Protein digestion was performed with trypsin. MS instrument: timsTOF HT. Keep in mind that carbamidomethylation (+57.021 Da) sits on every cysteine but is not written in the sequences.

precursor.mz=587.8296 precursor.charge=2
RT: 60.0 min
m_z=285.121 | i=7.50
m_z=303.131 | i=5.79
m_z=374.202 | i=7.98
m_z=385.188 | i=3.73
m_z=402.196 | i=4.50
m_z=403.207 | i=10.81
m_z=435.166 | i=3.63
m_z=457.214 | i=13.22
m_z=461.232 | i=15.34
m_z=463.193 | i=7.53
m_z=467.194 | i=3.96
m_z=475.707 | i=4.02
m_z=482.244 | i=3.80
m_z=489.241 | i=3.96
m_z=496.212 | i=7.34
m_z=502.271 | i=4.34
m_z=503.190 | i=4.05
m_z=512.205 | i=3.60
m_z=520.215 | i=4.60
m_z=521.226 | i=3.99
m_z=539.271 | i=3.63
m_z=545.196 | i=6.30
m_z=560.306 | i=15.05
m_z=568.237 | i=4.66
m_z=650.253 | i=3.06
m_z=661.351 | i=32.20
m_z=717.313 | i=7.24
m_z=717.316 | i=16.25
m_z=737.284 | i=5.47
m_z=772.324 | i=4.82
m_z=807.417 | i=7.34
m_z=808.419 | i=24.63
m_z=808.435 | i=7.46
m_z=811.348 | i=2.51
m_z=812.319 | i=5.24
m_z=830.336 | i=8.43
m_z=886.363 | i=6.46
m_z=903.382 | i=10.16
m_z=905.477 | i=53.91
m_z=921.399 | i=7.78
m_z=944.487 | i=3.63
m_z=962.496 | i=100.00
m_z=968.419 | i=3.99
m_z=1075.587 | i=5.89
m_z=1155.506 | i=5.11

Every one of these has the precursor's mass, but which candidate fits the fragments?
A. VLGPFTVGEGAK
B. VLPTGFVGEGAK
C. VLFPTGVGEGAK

Answer A: VLGPFTVGEGAK.

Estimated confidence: confident, 99%
Annotation: y_5 (461.232), y_6 (560.306), y_7 (661.351), y_8 (808.419), y_9 (905.477), y_10-H2O (944.487), y_10 (962.496), y_11 (1075.587)